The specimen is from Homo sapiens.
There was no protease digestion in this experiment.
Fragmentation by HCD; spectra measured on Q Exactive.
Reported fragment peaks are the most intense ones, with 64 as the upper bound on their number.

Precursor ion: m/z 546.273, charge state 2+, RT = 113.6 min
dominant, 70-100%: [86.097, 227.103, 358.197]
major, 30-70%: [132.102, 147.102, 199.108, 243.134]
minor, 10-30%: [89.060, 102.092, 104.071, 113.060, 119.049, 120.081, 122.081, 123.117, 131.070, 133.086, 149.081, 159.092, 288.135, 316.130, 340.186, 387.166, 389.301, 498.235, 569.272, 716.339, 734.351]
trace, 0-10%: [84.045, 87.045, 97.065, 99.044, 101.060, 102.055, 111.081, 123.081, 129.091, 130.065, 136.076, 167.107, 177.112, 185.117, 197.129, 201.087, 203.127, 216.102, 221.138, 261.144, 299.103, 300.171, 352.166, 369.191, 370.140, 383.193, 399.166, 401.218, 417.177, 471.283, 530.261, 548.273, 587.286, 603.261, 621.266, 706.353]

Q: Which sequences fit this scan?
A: WEAFSLPEL
Est. probability: 0.99

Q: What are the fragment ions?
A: 84.045 [immonium E-18]; 86.097 [immonium L/I]; 102.055 [immonium E]; 120.081 [immonium F]; 132.102 [y1]; 159.092 [immonium W]; 199.108 [int. PE-28]; 201.087 [int. EA]; 227.103 [int. PE]; 243.134 [y2-18]; 261.144 [y2]; 288.135 [a2]; 316.130 [b2]; 340.186 [y3-18]; 358.197 [y3]; 387.166 [b3]; 471.283 [y4]; 603.261 [b5-18]; 621.266 [b5]; 706.353 [a6]; 716.339 [b6-18]; 734.351 [b6]

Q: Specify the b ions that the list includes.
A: b2, b3, b5 and b6.

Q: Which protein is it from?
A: Ras association domain-containing protein 3 (RASSF3, Q86WH2), residues 190 to 198.

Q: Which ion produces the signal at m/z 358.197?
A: Ion y3 is the peak at m/z 358.197: the last 3 residues (PEL), charge 1+.

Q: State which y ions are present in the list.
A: y1, y2, y3 and y4.